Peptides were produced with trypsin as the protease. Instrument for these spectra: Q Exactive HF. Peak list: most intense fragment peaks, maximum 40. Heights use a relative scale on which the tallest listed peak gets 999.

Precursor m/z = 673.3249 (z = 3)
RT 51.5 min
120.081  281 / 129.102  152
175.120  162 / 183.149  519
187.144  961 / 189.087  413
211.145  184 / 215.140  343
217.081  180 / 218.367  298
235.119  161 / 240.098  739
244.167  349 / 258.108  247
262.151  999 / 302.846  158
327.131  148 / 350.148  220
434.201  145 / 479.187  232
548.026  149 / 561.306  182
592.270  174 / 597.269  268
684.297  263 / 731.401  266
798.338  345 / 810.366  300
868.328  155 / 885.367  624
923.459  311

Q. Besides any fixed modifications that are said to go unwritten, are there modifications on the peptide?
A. None to report.

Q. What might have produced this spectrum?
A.
* AFPHDELLPISNSYGDSR (0.99)

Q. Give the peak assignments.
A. 120.08: imm(F), 175.12: y1, 262.15: y2, 350.15: int(PHD), 434.20: y4, 479.19: int(PHDE), 592.27: int(PHDEL), 597.27: y5, 684.30: y6, 798.34: y7, 810.37: b7, 868.33: y8-NH3, 885.37: y8, 923.46: b8

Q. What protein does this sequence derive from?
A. Probable mannosyl-oligosaccharide alpha-1,2-mannosidase 1B (mns1B, A1D1W1, Neosartorya fischeri), residues 51 to 68; number of other genes with the same peptide: 1.